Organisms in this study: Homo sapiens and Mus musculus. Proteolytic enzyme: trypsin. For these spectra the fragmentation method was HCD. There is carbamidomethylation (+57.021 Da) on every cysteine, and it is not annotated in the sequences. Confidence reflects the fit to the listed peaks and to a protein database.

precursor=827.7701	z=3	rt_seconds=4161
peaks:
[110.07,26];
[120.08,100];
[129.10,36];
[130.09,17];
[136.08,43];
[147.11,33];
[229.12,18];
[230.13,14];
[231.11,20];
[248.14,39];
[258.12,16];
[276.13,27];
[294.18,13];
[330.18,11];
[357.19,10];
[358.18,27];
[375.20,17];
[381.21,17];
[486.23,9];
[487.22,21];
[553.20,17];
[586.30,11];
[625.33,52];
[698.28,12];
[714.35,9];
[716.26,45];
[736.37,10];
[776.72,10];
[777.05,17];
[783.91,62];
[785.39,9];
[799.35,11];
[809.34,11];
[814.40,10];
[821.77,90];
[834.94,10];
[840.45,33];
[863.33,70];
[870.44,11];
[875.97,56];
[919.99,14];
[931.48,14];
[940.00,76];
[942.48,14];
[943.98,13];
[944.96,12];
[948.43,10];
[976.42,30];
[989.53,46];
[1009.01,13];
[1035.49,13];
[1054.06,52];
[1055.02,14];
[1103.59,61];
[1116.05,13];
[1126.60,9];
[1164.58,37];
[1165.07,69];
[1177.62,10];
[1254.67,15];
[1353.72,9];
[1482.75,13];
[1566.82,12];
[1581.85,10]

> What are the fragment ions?
147.11 is y1 +K, 294.18 is y2 +F, 381.21 is y3 +S, 625.33 is y5 +PF, 1566.82 is y14, 783.91 is y14++, 840.45 is y15++ +L, 875.97 is y16++ +A, 940.00 is y17++ +Q, 989.53 is y18++ +V, 1054.06 is y19++ +E, 1103.59 is y20++ +V, 276.13 is b2 +QF, 375.20 is b3 +V, 129.10 is y1-H2O, 130.09 is y1-NH3, 736.37 is y6-NH3, 931.48 is y17-NH3++, 258.12 is b2-H2O, 357.19 is b3-H2O, 358.18 is b3-NH3, 486.23 is b4-H2O, 487.22 is b4-NH3, 714.35 is b6-NH3, 785.39 is b7-NH3, 919.99 is b17-H2O++, 248.14 is a2, 821.77 is precursor-H2O+++, 229.12 is internal VE, 120.08 is imm F

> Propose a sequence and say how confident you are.
QFVEVQALPSRGAMTLQPFSFK
Conf.: 0.99
Another precursor seems to contribute: HGAGDDYFIPSQEFLEAERMHSLSYYLK (4+), giving 553.20 is b6, 716.26 is b7, 863.33 is b8, 976.42 is b9